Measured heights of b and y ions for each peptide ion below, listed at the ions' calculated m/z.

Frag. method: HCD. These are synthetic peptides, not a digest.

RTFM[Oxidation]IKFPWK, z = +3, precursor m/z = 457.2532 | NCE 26
147.113; 945 (y1) | 276.634; 351 (b4^2+) | 333.192; 175 (y2) |
353.208; 95 (y5^2+) | 405.224; 540 (b3) | 430.245; 999 (y3) |
470.757; 621 (b7^2+) | 519.284; 594 (b8^2+) | 552.260; 554 (b4) |
577.313; 999 (y4) | 607.326; 95 (y9^2+) | 612.323; 945 (b9^2+) |
665.344; 661 (b5) | 705.408; 378 (y5) | 793.439; 189 (b6) |
818.492; 162 (y6) | 940.507; 324 (b7)

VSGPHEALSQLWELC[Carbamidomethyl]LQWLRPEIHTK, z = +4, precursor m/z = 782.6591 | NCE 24
503.751; 285 (b10^2+) | 560.293; 214 (b11^2+) | 590.335; 71 (y9^2+) |
653.333; 285 (b12^2+) | 654.365; 143 (y10^2+) | 670.352; 357 (y15^3+) |
708.047; 71 (y16^3+) | 710.907; 214 (y11^2+) | 717.854; 214 (b13^2+) |
724.399; 71 (y6) | 774.396; 214 (b14^2+) | 790.922; 642 (y12^2+) |
791.405; 714 (b8) | 847.464; 856 (y13^2+) | 878.437; 143 (b9) |
911.985; 999 (y14^2+) | 1005.025; 928 (y15^2+) | 1006.495; 500 (b10) |
1061.567; 214 (y16^2+) | 1119.579; 428 (b11)

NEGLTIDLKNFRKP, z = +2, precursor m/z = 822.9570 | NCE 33
116.071; 300 (y1) | 244.093; 859 (b2) | 244.166; 120 (y2) |
301.114; 999 (b3) | 414.198; 210 (b4) | 451.782; 120 (y7^2+) |
515.246; 170 (b5) | 547.335; 260 (y4) | 565.838; 150 (y9^2+) |
616.362; 320 (y10^2+) | 661.378; 350 (y5) | 701.414; 599 (y12^2+) |
765.425; 699 (b13^2+) | 765.936; 579 (y13^2+) | 789.473; 320 (y6) |
902.557; 899 (y7) | 1017.584; 989 (y8) | 1130.668; 599 (y9) |
1231.716; 739 (y10) | 1344.800; 150 (y11) | 1401.821; 340 (y12)

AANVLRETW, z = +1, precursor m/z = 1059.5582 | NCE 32
257.124; 719 (b3) | 356.193; 999 (b4) | 469.277; 290 (b5) |
591.289; 230 (y4) | 625.378; 779 (b6) | 704.373; 140 (y5) |
754.421; 350 (b7) | 803.441; 120 (y6) | 855.468; 320 (b8)

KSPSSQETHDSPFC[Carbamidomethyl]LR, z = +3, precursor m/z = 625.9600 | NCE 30
157.097; 40 (b3^2+) | 175.119; 70 (y1) | 216.134; 140 (b2) |
288.203; 30 (y2) | 346.681; 30 (y5^2+) | 448.234; 30 (y3) |
491.733; 30 (b9^2+) | 516.240; 90 (y8^2+) | 549.247; 80 (b10^2+) |
566.764; 90 (y9^2+) | 592.763; 60 (b11^2+) | 595.302; 30 (y4) |
631.285; 10 (y10^2+) | 692.355; 200 (y5) | 695.314; 30 (y11^2+) |
738.830; 140 (y12^2+) | 744.352; 30 (b7) | 779.387; 280 (y6) |
782.346; 190 (y13^2+) | 830.873; 999 (y14^2+) | 845.400; 30 (b8) |
874.389; 460 (y15^2+) | 894.414; 230 (y7) | 1031.473; 100 (y8) |
1132.520; 60 (y9) | 1261.563; 30 (y10)

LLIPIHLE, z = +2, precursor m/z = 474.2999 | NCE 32
148.060; 20 (y1) | 227.175; 979 (b2) | 261.145; 50 (y2) |
304.674; 140 (y5^2+) | 340.259; 20 (b3) | 361.216; 30 (y6^2+) |
398.203; 749 (y3) | 511.287; 80 (y4) | 608.340; 999 (y5) |
687.455; 10 (b6) | 721.424; 480 (y6) | 834.508; 50 (y7)

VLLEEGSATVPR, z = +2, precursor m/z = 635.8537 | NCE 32
175.119; 50 (y1) | 213.160; 999 (b2) | 272.172; 400 (y2) |
326.244; 160 (b3) | 371.240; 100 (y3) | 455.286; 60 (b4) |
472.288; 170 (y4) | 529.777; 30 (y10^2+) | 543.325; 170 (y5) |
584.329; 20 (b5) | 630.357; 170 (y6) | 687.378; 799 (y7) |
799.420; 30 (b8) | 816.421; 829 (y8) | 945.464; 799 (y9) |
1058.548; 669 (y10) | 1171.632; 40 (y11)

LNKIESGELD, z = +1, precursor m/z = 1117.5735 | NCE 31
228.134; 240 (b2) | 356.229; 500 (b3) | 469.313; 999 (b4) |
598.356; 709 (b5) | 649.268; 100 (y6) | 685.388; 230 (b6) |
742.409; 220 (b7) | 871.452; 490 (b8) | 890.447; 370 (y8) |
984.536; 420 (b9) | 1004.490; 120 (y9)

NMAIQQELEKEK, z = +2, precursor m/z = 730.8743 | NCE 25
147.113; 270 (y1) | 246.091; 599 (b2) | 276.155; 100 (y2) |
317.128; 999 (b3) | 404.250; 150 (y3) | 430.212; 200 (b4) |
533.293; 90 (y4) | 572.814; 140 (y9^2+) | 608.333; 689 (y10^2+) |
646.377; 130 (y5) | 673.853; 300 (y11^2+) | 775.420; 110 (y6) |
903.478; 210 (y7) | 1031.537; 639 (y8) | 1144.621; 460 (y9) |
1215.658; 390 (y10) | 1314.636; 150 (b11)